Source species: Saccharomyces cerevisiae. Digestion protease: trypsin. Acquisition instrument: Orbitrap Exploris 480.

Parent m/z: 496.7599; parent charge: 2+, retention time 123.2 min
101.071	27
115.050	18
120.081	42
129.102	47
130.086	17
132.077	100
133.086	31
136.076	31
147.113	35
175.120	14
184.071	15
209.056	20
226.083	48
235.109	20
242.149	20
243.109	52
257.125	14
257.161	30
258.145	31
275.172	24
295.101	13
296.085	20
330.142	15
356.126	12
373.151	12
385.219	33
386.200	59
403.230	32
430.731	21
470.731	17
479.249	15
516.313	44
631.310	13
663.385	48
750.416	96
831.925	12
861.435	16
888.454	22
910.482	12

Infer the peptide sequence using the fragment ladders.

The precursor ion at m/z 496.7599 carries charge 2+, so its neutral mass is 991.505 Da.

In the y series, reading runs from the C-terminus and begins at water plus a proton (19.018):
y1 147.113: +128.095 = K
y2 275.172: +128.059 = Q
y3 403.230: +128.058 = Q
y4 516.313: +113.083 = L/I
y5 663.385: +147.072 = F
y6 750.416: +87.031 = S
Interval from the last y ion to the full peptide (MH+): 242.10 = maybe N + Q; order not shown

b ladder (N-terminus first), start = proton (1.007):
b2 243.109: +242.102 = maybe N + Q; order not shown
b3 330.142: +87.033 = S

Partial sequence: [242.102 Da]SFLQQK. Read L as L or I.

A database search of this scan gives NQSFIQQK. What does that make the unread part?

NQ weighs 242.102, for the gap of 242.102.
The whole peptide comes to 991.509 Da, against 991.505 measured.

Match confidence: 0.99
Fragment assignments: 101.071 -> Imm-Q | 120.081 -> Imm-F | 129.102 -> y1-H2O | 130.086 -> y1-NH3 | 147.113 -> y1 | 226.083 -> b2-NH3 | 235.109 -> internal SF | 242.149 -> internal IQ | 243.109 -> b2 | 257.125 -> internal QQ | 257.161 -> y2-H2O | 258.145 -> y2-NH3 | 275.172 -> y2 | 330.142 -> b3 | 385.219 -> y3-H2O | 386.200 -> y3-NH3 | 403.230 -> y3 | 430.731 -> y7-H2O++ | 516.313 -> y4 | 663.385 -> y5 | 750.416 -> y6